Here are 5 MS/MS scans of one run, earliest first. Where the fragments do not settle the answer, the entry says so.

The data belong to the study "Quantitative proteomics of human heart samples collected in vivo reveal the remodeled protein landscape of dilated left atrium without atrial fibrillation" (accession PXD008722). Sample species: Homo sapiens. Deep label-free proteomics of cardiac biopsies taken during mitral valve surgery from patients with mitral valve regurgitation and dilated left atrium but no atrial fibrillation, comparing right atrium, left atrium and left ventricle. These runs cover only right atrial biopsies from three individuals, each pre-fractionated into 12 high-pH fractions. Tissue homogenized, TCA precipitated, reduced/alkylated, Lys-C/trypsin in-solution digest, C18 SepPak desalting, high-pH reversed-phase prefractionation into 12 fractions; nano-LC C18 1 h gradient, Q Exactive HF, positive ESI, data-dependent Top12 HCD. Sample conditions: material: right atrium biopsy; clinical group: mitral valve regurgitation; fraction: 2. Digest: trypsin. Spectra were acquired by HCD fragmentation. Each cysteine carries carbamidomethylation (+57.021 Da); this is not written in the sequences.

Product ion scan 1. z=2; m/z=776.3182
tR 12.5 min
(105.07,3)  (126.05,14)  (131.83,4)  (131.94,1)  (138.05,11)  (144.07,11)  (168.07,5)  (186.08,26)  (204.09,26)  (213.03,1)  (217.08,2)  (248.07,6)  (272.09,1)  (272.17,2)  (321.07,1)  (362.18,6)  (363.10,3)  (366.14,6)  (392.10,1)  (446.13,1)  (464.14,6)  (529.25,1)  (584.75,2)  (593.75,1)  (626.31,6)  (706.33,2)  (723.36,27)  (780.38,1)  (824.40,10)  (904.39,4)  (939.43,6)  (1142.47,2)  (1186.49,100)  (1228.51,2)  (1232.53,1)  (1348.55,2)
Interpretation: SCDTPPPCPR with O-linked sugar of composition HexNAc1Hex1 (+365.132 Da) (unlocalised), probability 90%
Measured neutral mass: 1550.622 Da
Peak labels: 138.05 (oxonium HexNAc fragment), 144.07 (oxonium HexNAc fragment), 168.07 (oxonium HexNAc-2H2O), 186.08 (oxonium HexNAc-H2O), 204.09 (oxonium HexNAc), 217.08 (int DT), 248.07 (b2), 272.17 (y2), 362.18 (y6++), 363.10 (b3), 366.14 (oxonium HexHexNAc), 446.13 (b4-H2O), 464.14 (b4), 529.25 (y4), 593.75 (Y0++), 626.31 (y5), 706.33 (y6-NH3), 723.36 (y6), 824.40 (y7), 939.43 (y8), 1186.49 (Y0)

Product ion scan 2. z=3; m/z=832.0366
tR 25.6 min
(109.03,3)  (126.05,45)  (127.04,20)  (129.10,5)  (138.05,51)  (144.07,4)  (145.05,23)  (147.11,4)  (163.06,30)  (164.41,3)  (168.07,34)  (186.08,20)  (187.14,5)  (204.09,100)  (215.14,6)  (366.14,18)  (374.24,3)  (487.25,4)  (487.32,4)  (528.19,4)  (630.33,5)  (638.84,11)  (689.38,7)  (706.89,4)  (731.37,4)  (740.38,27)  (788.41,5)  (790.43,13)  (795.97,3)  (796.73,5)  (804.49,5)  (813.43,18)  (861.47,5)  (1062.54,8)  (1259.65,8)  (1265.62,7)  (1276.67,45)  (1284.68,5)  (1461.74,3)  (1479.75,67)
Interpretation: ITSN(HexNAc2Hex5)ATSDLNIK with an M+1 precursor, probability 90%
Chemical formula: C99H169N17O56
Theoretical neutral mass: 2492.0899 Da
Backbone bonds with an ion: 7 of 11
Protein match: Beta-sarcoglycan (SGCB, Q16585)
Measured neutral mass: 2493.088 Da (M+1 peak)
Peak labels: 129.10 (y1-H2O), 138.05 (oxonium HexNAc fragment), 144.07 (oxonium HexNAc fragment), 147.11 (y1), 168.07 (oxonium HexNAc-2H2O), 186.08 (oxonium HexNAc-H2O), 187.14 (a2), 204.09 (oxonium HexNAc), 215.14 (b2), 366.14 (oxonium HexHexNAc), 374.24 (y3), 487.25 (b5), 487.32 (y4), 528.19 (oxonium Hex2HexNAc), 638.84 (Y0++), 689.38 (y6), 740.38 (Y1++), 790.43 (y7), 861.47 (y8), 1062.54 (y10), 1276.67 (Y0), 1479.75 (Y1)

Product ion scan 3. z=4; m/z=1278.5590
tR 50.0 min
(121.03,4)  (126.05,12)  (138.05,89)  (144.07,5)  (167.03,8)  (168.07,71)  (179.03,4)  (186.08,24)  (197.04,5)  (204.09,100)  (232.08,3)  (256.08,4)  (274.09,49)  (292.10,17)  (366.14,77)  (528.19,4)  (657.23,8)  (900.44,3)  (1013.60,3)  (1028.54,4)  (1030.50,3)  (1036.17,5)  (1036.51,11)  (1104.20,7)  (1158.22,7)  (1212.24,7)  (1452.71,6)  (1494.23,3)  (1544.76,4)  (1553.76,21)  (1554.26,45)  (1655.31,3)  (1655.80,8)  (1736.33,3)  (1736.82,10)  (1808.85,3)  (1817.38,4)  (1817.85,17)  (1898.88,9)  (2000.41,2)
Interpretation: no reliable match
Measured neutral mass: 5110.207 Da

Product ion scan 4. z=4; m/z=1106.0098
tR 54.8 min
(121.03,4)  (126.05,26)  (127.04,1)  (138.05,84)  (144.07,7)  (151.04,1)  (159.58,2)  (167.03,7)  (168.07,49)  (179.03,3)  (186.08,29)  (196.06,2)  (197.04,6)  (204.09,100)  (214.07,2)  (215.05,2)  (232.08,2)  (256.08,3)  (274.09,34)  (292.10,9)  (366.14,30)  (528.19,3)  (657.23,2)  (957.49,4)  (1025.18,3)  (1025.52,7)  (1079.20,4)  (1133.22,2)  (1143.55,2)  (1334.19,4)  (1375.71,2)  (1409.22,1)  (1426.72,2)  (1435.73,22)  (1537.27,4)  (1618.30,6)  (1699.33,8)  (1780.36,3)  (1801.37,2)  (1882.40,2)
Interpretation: no peptide assigned
Measured neutral mass: 4420.010 Da

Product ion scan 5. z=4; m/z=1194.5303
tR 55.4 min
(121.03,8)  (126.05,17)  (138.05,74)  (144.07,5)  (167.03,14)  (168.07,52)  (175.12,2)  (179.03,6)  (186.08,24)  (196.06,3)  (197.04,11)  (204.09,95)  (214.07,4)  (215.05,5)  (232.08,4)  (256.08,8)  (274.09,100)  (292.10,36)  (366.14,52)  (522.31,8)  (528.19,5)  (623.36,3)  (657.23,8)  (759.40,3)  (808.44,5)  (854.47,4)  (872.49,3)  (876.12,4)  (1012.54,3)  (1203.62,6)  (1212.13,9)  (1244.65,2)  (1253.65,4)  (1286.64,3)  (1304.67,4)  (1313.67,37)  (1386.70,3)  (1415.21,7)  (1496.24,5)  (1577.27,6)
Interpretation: no confident match
Measured neutral mass: 4774.092 Da